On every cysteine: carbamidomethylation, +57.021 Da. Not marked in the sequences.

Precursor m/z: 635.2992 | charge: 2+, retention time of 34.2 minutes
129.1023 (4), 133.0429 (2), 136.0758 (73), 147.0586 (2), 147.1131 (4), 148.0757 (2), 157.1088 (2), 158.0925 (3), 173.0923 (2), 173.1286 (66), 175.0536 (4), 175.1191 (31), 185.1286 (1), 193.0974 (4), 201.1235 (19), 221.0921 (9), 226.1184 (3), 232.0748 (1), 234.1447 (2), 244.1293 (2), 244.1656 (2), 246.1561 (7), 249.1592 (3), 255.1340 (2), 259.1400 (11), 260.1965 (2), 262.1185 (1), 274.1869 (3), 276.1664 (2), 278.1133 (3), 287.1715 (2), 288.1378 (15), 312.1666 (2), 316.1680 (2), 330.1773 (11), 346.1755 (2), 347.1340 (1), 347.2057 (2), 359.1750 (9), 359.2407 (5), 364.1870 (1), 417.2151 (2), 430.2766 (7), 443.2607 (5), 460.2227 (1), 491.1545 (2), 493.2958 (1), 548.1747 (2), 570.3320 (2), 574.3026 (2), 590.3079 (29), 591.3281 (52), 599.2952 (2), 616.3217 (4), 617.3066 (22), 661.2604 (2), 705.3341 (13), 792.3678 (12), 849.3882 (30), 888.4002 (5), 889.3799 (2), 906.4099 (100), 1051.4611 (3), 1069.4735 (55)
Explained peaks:
133.0429 → immonium C(cam)
136.0758 → immonium Y
157.1088 → y1-H2O
158.0925 → y1-NH3
173.1286 → a2
175.1191 → y1
185.1286 → internal AL
193.0974 → internal YG-CO
201.1235 → b2
221.0921 → internal YG
232.0748 → internal CA
246.1561 → y2
278.1133 → internal YGG
346.1755 → b3-H2O
359.2407 → y3
364.1870 → b3
430.2766 → y4
460.2227 → b5-H2O
590.3079 → y5
705.3341 → y6
792.3678 → y7
849.3882 → y8
888.4002 → y9-H2O
889.3799 → y9-NH3
906.4099 → y9
1051.4611 → y10-H2O
1069.4735 → y10
Possible identities:
1. SLYGGSDCALAR [99%]
PTMs: only the fixed ones
Monoisotopic mass: 1268.5819 Da
Precursor error: +1.5 ppm
Matched intensity: 72%
Protein's organism: Homo sapiens
Neutral mass: 1268.584 Da
Order not shown by the fragments: S1-L2

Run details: The biological source of the sample is Homo sapiens. The data were collected using HCD fragmentation.